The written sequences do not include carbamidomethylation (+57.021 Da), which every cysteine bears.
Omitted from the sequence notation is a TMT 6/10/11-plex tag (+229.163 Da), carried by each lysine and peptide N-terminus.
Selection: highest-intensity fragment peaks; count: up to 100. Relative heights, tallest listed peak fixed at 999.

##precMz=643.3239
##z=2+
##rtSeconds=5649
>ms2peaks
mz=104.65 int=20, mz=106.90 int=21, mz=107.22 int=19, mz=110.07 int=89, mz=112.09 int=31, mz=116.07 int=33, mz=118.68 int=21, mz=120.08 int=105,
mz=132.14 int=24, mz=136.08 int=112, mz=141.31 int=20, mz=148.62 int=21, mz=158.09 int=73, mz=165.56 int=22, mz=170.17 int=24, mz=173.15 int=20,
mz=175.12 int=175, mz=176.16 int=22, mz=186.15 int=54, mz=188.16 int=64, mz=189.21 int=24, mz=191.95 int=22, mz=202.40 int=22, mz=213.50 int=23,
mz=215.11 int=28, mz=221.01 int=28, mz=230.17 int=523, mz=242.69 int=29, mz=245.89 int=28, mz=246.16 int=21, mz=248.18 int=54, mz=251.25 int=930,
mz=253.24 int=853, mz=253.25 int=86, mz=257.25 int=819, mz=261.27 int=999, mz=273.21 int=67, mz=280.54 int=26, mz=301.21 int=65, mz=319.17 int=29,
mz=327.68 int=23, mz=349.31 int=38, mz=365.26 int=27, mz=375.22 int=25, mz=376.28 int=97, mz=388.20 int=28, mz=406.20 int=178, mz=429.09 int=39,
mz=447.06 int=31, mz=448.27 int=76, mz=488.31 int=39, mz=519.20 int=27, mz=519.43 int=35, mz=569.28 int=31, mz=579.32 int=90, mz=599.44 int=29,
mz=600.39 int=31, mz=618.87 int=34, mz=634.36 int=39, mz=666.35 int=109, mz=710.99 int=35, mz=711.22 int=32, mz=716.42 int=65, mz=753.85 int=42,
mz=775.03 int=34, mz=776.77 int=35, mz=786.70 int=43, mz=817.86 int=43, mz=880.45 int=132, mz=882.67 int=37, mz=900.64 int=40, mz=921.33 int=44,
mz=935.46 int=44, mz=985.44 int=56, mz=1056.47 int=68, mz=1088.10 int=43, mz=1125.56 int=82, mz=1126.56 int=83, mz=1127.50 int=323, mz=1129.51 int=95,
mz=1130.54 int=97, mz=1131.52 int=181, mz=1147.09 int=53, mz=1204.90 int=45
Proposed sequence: AFMSVDSSGR
Confidence in the match: 90%
Next best: n/a
Modifications: only the fixed ones
Chemical formula: C51[13C]4H89N14[15N]O18S
Monoisotopic mass: 1284.6335 Da
Error: -0.2 ppm
Matched intensity: 21%
Bonds covered: 7 of 9
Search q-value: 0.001
Source protein: EF-hand domain-containing protein (MGAL_10B021726, A0A8B6FAA7)
Location: 883-892
Taxon: Mytilus galloprovincialis
Neutral mass: 1284.633 Da
Residues whose order the peaks leave open: V5-D6, S8-G9
What each peak is: imm(R-NH3) 112.09, imm(F) 120.08, y1-NH3 158.09, y1 175.12, y2-NH3 215.11, cleaved tag 230.17, a1 273.21, b1 301.21, y3 319.17, y4-H2O 388.20, y4 406.20, b2 448.27, b3 579.32, b4 666.35, b6 880.45, y9 985.44

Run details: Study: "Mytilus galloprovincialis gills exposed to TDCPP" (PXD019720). Sample source (organism): Mytilus galloprovincialis. Proteins were subjected to digestion with trypsin. MS/MS acquired on LTQ Orbitrap Elite.